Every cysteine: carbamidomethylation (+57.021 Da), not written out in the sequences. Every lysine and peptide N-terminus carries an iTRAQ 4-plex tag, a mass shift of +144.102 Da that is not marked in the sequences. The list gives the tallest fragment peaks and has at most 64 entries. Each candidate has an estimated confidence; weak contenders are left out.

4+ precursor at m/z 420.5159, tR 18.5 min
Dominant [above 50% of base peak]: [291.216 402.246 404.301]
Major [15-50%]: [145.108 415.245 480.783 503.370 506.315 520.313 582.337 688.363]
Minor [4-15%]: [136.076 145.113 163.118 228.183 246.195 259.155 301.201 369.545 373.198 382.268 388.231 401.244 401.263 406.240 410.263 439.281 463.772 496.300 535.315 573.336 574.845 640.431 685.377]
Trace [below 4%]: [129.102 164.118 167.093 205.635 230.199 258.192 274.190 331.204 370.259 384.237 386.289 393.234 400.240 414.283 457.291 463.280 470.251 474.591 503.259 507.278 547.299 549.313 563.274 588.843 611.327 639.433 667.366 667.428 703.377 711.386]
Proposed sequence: NNPSKPLHVIK
P(correct): 90%
Other candidates: nothing close
Molecular formula: C68[13C]9H131N20[15N]3O18
Cleavages seen: 9 of 10
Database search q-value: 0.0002
Neutral mass: 1678.034 Da
Order taken from the database: S4-K5
Peak labels:
mz,ion
291.216,y(1)
404.301,y(2)
415.245,b(5)(2+)
503.370,y(3)
520.313,b(7)(2+)
373.198,b(2)
406.240,b(5)-18(2+)
259.155,b(1)
463.772,b(6)(2+)
439.281,int PSK-18
640.431,y(4)
274.190,y(1)-17
667.428,int PSKPL
386.289,y(2)-18
588.843,b(8)(2+)
370.259,int KP
457.291,int PSK
470.251,b(3)

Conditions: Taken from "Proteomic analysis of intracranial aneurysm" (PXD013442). The sample was sourced from Homo sapiens. Sample details: material: brain vessel tissue; groups in itraq mix: control and three intracranial aneurysm subgroups (pooled). Proteins were cut into peptides with trypsin. Setup: LTQ Orbitrap, HCD.